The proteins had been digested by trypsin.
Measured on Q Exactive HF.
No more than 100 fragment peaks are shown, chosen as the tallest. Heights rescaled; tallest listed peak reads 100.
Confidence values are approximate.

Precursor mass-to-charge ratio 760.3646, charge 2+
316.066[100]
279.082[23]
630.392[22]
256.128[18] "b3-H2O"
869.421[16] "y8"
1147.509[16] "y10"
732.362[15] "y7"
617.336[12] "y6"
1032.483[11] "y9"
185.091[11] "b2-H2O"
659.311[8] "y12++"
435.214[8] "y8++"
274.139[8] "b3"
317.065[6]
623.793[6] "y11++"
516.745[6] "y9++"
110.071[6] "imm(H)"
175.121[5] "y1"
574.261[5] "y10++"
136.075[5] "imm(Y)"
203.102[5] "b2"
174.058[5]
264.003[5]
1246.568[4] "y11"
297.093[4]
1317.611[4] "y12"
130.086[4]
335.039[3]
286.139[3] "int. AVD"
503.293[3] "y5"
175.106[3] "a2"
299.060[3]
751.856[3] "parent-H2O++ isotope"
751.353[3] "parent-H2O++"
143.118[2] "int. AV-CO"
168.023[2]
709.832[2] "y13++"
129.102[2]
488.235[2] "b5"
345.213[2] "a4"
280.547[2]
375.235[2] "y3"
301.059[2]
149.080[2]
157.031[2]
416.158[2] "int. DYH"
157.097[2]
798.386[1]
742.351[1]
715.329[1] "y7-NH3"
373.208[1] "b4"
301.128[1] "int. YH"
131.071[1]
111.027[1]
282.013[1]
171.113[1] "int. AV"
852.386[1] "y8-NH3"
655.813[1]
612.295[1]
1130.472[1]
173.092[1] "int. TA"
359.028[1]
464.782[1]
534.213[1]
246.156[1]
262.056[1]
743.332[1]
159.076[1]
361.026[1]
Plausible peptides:
* TTAVDYHDNGATVR - 90%
Mods: none; Formula: C63H98N20O24; Calculated monoisotopic mass: 1518.7063 Da; Error: +5.5 ppm; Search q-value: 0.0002; Measured neutral mass: 1518.715 Da; Order not fixed by the main ion series: G10-A11, T12-V13